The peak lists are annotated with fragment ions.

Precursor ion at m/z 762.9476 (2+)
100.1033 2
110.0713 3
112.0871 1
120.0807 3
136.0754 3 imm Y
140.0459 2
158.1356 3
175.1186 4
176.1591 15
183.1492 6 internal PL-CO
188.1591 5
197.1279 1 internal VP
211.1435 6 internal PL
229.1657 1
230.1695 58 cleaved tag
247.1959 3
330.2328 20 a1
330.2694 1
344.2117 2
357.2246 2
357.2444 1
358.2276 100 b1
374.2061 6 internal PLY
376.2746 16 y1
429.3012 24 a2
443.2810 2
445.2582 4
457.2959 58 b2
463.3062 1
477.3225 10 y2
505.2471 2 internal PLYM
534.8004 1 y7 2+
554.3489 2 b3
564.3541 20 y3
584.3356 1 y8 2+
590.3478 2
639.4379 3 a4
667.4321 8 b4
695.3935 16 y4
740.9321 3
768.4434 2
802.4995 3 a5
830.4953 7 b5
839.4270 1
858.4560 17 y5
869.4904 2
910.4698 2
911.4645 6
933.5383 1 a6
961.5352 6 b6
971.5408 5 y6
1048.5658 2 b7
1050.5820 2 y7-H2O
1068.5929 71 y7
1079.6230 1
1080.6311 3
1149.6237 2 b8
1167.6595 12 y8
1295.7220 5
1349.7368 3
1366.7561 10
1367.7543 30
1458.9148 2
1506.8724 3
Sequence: [TMT6plex]-QVPLYMSTK[TMT6plex]
Certainty: confident
Runners-up: none in contention
Modifications: a TMT 6/10/11-plex tag on the N-terminus and a TMT 6/10/11-plex tag on K9; Calculated monoisotopic mass: 1523.8787 Da; Mass error: +1.3 ppm; Intensity explained: 79%; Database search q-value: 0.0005; From protein: Isocitrate dehydrogenase [NADP] (NEMVEDRAFT_v1g205753, A7S2F7); Residues: 186-194; Organism: Nematostella vectensis; Neutral mass: 1523.881 Da; Residues the ladder does not order: none

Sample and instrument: Source organism: Nematostella vectensis. Experimental condition: material: decellularized mesoglea (extracellular matrix). Digested with trypsin. Spectrometer: Q Exactive.